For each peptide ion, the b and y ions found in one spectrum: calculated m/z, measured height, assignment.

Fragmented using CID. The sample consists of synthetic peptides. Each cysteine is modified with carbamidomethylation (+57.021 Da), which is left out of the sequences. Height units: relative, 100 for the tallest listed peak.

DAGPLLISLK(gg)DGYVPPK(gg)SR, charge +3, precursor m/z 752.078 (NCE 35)
(301.174,3.0) (y4²⁺)
(349.701,30.0) (y5²⁺)
(399.235,5.0) (y6²⁺)
(454.230,3.0) (b5)
(480.767,2.0) (y7²⁺)
(504.289,2.0) (y3)
(509.277,1.0) (y8²⁺)
(567.314,11.0) (b6)
(601.342,12.0) (y4)
(619.343,3.0) (b11²⁺)
(647.854,2.0) (b12²⁺)
(680.398,17.0) (b7)
(687.860,11.0) (y10²⁺)
(698.394,100.0) (y5)
(729.385,8.0) (b13²⁺)
(744.402,1.0) (y11²⁺)
(767.430,3.0) (b8)
(778.920,11.0) (b14²⁺)
(787.918,10.0) (y12²⁺)
(797.463,11.0) (y6)
(827.446,2.0) (b15²⁺)
(844.460,23.0) (y13²⁺)
(875.972,2.0) (b16²⁺)
(880.514,4.0) (b9)
(901.002,12.0) (y14²⁺)
(957.544,2.0) (y15²⁺)
(960.526,2.0) (y7)
(997.041,3.0) (b17²⁺)
(1006.070,7.0) (y16²⁺)
(1017.548,2.0) (y8)
(1034.581,11.0) (y17²⁺)
(1040.557,1.0) (b18²⁺)
(1122.652,2.0) (b10)
(1132.575,1.0) (y9)
(1237.679,1.0) (b11)
(1457.763,2.0) (b13)
(1556.832,7.0) (b14)

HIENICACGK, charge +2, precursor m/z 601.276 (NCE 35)
(204.134,3.0) (y2)
(251.150,27.0) (b2)
(364.165,7.0) (y3)
(380.193,2.0) (b3)
(435.202,6.0) (y4)
(494.236,5.0) (b4)
(532.747,2.0) (y9²⁺)
(595.233,10.0) (y5)
(607.320,3.0) (b5)
(708.317,6.0) (y6)
(767.350,5.0) (b6)
(822.360,19.0) (y7)
(838.388,7.0) (b7)
(951.402,100.0) (y8)
(998.418,6.0) (b8)
(1055.440,3.0) (b9)
(1064.486,22.0) (y9)

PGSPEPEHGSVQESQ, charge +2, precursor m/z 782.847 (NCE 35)
(234.108,4.0) (y2)
(242.114,5.0) (b3)
(339.166,2.0) (b4)
(363.151,4.0) (y3)
(444.696,3.0) (b9²⁺)
(468.209,43.0) (b5)
(488.212,1.0) (b10²⁺)
(491.210,13.0) (y4)
(537.746,2.0) (b11²⁺)
(549.247,4.0) (y10²⁺)
(565.262,2.0) (b6)
(590.278,6.0) (y5)
(601.775,14.0) (b12²⁺)
(662.294,33.0) (y12²⁺)
(666.297,67.0) (b13²⁺)
(677.310,6.0) (y6)
(694.304,18.0) (b7)
(705.810,15.0) (y13²⁺)
(709.813,87.0) (b14²⁺)
(734.332,27.0) (y7)
(831.363,49.0) (b8)
(871.390,31.0) (y8)
(888.385,9.0) (b9)
(975.417,13.0) (b10)
(1000.433,2.0) (y9)
(1074.485,44.0) (b11)
(1097.486,100.0) (y10)
(1202.544,32.0) (b12)
(1226.528,2.0) (y11)
(1323.581,15.0) (y12)
(1331.586,26.0) (b13)
(1410.613,1.0) (y13)
(1418.618,8.0) (b14)

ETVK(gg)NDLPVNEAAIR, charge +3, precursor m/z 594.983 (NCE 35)
(175.119,2.0) (y1)
(215.642,1.0) (y4²⁺)
(231.098,2.0) (b2)
(288.203,4.0) (y2)
(337.185,3.0) (y6²⁺)
(359.240,9.0) (y3)
(401.190,1.0) (b6²⁺)
(430.277,15.0) (y4)
(435.246,100.0) (y8²⁺)
(457.733,4.0) (b7²⁺)
(491.788,9.0) (y9²⁺)
(506.259,3.0) (b8²⁺)
(549.301,9.0) (y10²⁺)
(555.793,9.0) (b9²⁺)
(559.320,11.0) (y5)
(572.304,7.0) (b4)
(606.323,8.0) (y11²⁺)
(612.815,2.0) (b10²⁺)
(673.363,29.0) (y6)
(677.336,2.0) (b11²⁺)
(686.347,3.0) (b5)
(712.854,3.0) (b12²⁺)
(727.392,16.0) (y12²⁺)
(748.373,4.0) (b13²⁺)
(772.431,8.0) (y7)
(776.926,16.0) (y13²⁺)
(801.374,3.0) (b6)
(804.915,4.0) (b14²⁺)
(827.450,6.0) (y14²⁺)
(869.484,41.0) (y8)
(914.458,13.0) (b7)

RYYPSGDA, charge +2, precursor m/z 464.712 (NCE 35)
(205.082,7.0) (y2)
(262.103,9.0) (y3)
(320.172,9.0) (b2)
(334.164,2.0) (b5²⁺)
(349.135,1.0) (y4)
(362.674,2.0) (b6²⁺)
(420.188,77.0) (b7²⁺)
(446.188,78.0) (y5)
(483.235,100.0) (b3)
(580.288,3.0) (b4)
(609.251,5.0) (y6)
(667.320,26.0) (b5)
(724.341,18.0) (b6)
(839.368,44.0) (b7)

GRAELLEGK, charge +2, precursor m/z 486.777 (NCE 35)
(147.113,2.0) (y1)
(204.134,42.0) (y2)
(214.130,3.0) (b2)
(280.176,2.0) (y5²⁺)
(285.167,1.0) (b3)
(333.177,7.0) (y3)
(385.214,2.0) (b7²⁺)
(414.210,12.0) (b4)
(446.261,7.0) (y4)
(458.267,4.0) (y8²⁺)
(527.294,10.0) (b5)
(559.345,8.0) (y5)
(640.378,31.0) (b6)
(688.388,2.0) (y6)
(759.425,8.0) (y7)
(769.420,100.0) (b7)
(826.442,19.0) (b8)

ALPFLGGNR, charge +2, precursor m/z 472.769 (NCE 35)
(185.128,3.0) (b2)
(346.183,2.0) (y3)
(380.709,100.0) (y7²⁺)
(403.205,7.0) (y4)
(516.289,3.0) (y5)
(542.334,7.0) (b5)
(599.355,2.0) (b6)
(760.410,15.0) (y7)